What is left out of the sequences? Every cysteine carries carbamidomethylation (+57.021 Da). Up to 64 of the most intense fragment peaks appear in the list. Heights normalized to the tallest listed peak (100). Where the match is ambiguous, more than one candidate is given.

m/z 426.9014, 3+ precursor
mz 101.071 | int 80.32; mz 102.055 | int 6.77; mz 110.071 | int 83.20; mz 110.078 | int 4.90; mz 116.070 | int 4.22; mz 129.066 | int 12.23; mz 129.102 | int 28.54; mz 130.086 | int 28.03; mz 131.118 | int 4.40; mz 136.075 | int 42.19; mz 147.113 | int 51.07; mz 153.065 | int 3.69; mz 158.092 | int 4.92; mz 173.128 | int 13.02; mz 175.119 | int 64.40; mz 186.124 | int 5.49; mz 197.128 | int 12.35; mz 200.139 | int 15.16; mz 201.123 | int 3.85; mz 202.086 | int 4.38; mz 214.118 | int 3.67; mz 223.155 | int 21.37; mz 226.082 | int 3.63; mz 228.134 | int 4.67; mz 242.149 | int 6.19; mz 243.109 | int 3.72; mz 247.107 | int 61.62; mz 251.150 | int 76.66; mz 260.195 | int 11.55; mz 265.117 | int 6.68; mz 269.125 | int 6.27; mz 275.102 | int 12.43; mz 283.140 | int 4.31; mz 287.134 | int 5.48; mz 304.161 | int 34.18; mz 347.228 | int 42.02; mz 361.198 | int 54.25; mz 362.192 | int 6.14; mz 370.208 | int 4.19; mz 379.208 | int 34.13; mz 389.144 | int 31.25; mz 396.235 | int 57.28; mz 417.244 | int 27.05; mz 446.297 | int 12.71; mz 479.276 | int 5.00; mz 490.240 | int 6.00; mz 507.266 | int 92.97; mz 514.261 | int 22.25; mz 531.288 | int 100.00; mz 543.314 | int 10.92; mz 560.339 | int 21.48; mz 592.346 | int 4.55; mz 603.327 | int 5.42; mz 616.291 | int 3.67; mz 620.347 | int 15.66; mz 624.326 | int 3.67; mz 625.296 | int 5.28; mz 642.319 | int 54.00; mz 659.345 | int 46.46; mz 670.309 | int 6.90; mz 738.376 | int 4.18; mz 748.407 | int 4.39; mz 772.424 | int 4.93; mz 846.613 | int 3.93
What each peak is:
* 175.12 = y1 +R
* 304.16 = y2 +E
* 417.24 = y3 +I
* 531.29 = y4 +N
* 659.35 = y5 +Q
* 772.42 = y6 +L
* 251.15 = b2 +HL
* 379.21 = b3 +Q
* 507.27 = b4 +Q
* 620.35 = b5 +L
* 748.41 = b6 +Q
* 158.09 = y1-NH3
* 287.13 = y2-NH3
* 514.26 = y4-NH3
* 642.32 = y5-NH3
* 361.20 = b3-H2O
* 490.24 = b4-NH3
* 603.33 = b5-NH3
* 223.16 = a2
* 200.14 = internal NI-CO
* 228.13 = internal NI
* 242.15 = internal LQ
* 243.11 = internal QN
* 370.21 = internal LQQ
* 101.07 = imm. Q
* 102.06 = imm. E
* 110.07 = imm. H
Interpretation: HLQQLQNIER (0.99)
Mods: none
Molecular formula: C54H91N19O17
Calculated mass: 1277.6840 Da
Mass error: -1.3 ppm
Explained intensity: 62%
Bonds covered: 8 of 9
From protein: Replicative DNA helicase DnaB (dnaB, O25916)
Location: 6-15
Protein's organism: Helicobacter pylori
Residues whose order the peaks leave open: H1-L2

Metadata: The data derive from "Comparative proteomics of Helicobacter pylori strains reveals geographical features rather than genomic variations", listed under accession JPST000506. Sample conditions: organism: Helicobacter pylori. Cleavage enzyme: trypsin.